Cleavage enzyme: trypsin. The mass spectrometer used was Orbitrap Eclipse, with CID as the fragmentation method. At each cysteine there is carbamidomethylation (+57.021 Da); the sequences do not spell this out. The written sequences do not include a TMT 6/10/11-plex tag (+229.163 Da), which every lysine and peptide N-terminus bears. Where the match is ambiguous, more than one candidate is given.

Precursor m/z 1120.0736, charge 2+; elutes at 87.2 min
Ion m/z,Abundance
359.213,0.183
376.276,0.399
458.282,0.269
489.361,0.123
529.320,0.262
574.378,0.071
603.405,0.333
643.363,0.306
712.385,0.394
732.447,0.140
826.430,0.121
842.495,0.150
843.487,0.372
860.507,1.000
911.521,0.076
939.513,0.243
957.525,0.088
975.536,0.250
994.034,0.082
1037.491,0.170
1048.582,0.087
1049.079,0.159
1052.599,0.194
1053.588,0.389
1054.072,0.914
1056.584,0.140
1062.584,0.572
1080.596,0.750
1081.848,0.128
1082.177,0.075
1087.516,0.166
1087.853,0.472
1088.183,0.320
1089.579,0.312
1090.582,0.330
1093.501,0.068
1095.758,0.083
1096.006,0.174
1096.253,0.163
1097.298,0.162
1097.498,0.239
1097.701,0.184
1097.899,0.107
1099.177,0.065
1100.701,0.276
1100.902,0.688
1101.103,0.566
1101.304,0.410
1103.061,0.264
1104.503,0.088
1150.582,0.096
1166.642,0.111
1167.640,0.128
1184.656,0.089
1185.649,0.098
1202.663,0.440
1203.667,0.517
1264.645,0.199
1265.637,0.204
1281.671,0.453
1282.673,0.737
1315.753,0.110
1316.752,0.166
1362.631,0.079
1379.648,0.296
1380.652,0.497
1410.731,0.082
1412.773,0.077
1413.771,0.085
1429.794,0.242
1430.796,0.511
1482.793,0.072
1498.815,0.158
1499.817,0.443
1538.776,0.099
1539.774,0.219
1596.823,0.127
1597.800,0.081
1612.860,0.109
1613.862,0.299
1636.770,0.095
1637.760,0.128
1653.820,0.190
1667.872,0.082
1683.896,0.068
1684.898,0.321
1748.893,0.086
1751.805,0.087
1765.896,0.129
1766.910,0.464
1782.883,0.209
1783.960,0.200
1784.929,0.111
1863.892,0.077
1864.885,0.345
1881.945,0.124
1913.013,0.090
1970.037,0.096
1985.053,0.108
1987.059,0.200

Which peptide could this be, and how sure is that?
EVANS[Phospho]NILNDQENIK (confidence 99%)

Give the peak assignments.
- y1, 376.276
- y2, 489.361
- y3, 603.405
- y4, 732.447
- y5, 860.507
- y6, 975.536
- y7, 1089.579
- y8, 1202.663
- y9, 1315.753
- y10, 1429.794
- b1, 359.213
- b2, 458.282
- b3, 529.320
- b4, 643.363
- b7, 1037.491
- b8, 1150.582
- b10, 1379.648
- b14, 1863.892
- y5-H2O, 842.495
- y5-NH3, 843.487
- y6-H2O, 957.525
- y8-H2O, 1184.656
- y8-NH3, 1185.649
- y10-NH3, 1412.773
- y11-H3PO4, 1498.815
- y12-H3PO4, 1612.860
- y13-H3PO4, 1683.896
- b5-H3PO4, 712.385
- b6-H3PO4, 826.430
- b7-H3PO4, 939.513
- b8-H3PO4, 1052.599
- b9-H3PO4, 1166.642
- b10-H3PO4, 1281.671
- b10-NH3, 1362.631
- b12-H3PO4, 1538.776
- b14-H3PO4, 1765.896
- y7 M+1, 1090.582
- b9-H3PO4 M+1, 1167.640
- y8 M+1, 1203.667
- y9 M+1, 1316.752
- b10 M+1, 1380.652
- y10-NH3 M+1, 1413.771

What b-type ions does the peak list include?
b1, b2, b3, b4, b7, b8, b10 and b14.

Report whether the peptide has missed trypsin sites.
Count: 0.